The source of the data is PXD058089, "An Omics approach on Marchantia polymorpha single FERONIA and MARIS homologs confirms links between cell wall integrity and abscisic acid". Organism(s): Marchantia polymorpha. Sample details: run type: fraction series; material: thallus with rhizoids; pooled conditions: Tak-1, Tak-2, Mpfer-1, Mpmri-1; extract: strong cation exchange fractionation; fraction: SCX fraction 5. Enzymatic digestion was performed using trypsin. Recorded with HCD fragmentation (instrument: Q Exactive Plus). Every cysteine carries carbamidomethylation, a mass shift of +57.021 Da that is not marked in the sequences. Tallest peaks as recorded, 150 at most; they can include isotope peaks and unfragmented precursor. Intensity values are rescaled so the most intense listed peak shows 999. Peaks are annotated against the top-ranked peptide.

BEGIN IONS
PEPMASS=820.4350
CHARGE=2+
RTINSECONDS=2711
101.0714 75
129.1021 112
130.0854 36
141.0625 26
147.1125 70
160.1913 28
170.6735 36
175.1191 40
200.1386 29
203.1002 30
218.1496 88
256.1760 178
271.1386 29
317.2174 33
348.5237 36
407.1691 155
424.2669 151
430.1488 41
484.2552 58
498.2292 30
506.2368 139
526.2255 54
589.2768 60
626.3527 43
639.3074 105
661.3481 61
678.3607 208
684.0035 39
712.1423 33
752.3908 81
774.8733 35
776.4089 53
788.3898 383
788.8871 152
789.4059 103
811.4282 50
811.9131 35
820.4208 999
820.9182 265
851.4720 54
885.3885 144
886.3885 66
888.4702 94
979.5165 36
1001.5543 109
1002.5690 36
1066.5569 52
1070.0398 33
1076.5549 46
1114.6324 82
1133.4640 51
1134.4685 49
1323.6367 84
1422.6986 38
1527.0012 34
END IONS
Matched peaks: y1 +K (147.11), y2 +A (218.15), y3 +V (317.22), y6 +SEQ (661.35), y7 +Q (789.41), y8 +V (888.47), y9 +L (1001.55), y10 +L (1114.63), y11^2 +H (626.35), b2 +TT (203.10), b5 +EGH (526.23), b6 +L (639.31), b7 +L (752.39), b8 +V (851.47), b9 +Q (979.52), b10 +S (1066.56), b12 +EQ (1323.64), b13 +V (1422.70), y1-H2O (129.10), y1-NH3 (130.09), y2-H2O (200.14), a5 (498.23), precursor-H2O^2 (811.43), precursor-NH3^2 (811.91), Q immonium (101.07)
Interpretation: TTEGHLLVQSEQVAK
Assignment confidence: 99%
Modified residues: none | Explained intensity: 31% | Bond coverage: 11 of 14 | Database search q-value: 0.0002 | Protein: Ribonuclease (AXG93_1027s1120, A0A176W327) | Protein positions: 697-711 | Residues the ladder does not order: E3-G4, E11-Q12